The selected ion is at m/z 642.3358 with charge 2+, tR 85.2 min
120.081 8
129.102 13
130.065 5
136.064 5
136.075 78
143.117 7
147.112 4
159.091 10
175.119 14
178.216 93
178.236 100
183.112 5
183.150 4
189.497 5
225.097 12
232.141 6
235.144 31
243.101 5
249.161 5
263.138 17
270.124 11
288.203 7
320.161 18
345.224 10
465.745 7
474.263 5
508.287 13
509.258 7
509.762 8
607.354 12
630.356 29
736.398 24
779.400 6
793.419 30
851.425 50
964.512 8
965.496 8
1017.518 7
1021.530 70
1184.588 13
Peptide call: VYGIDEVYLGR (prob. 99%)
Elemental formula: C59H90N14O18
Calculated monoisotopic mass: 1282.6558 Da
Error: +1.0 ppm
Intensity explained: 47%
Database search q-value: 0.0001
Measured neutral mass: 1282.657 Da
Order taken from the database: none
Fragment assignments:
120.081 8 unassigned
129.102 13 unassigned
130.065 5 unassigned
136.064 5 unassigned
136.075 78 Y immonium
143.117 7 unassigned
147.112 4 unassigned
159.091 10 unassigned
175.119 14 y1
178.216 93 unassigned
178.236 100 unassigned
183.112 5 unassigned
183.150 4 unassigned
189.497 5 unassigned
225.097 12 unassigned
232.141 6 y2
235.144 31 a2
243.101 5 unassigned
249.161 5 unassigned
263.138 17 b2
270.124 11 unassigned
288.203 7 unassigned
320.161 18 b3
345.224 10 y3
465.745 7 unassigned
474.263 5 unassigned
508.287 13 y4
509.258 7 unassigned
509.762 8 unassigned
607.354 12 y5
630.356 29 unassigned
736.398 24 y6
779.400 6 unassigned
793.419 30 unassigned
851.425 50 y7
964.512 8 y8
965.496 8 unassigned
1017.518 7 unassigned
1021.530 70 y9
1184.588 13 y10

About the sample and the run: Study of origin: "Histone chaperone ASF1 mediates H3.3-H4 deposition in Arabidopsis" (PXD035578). The sample material stems from Arabidopsis thaliana. Experimental condition: strain: Col-0; method: IP-MS, 140 min gradient, Orbitrap. Protein cleavage by trypsin. MS2 fragmentation method: HCD.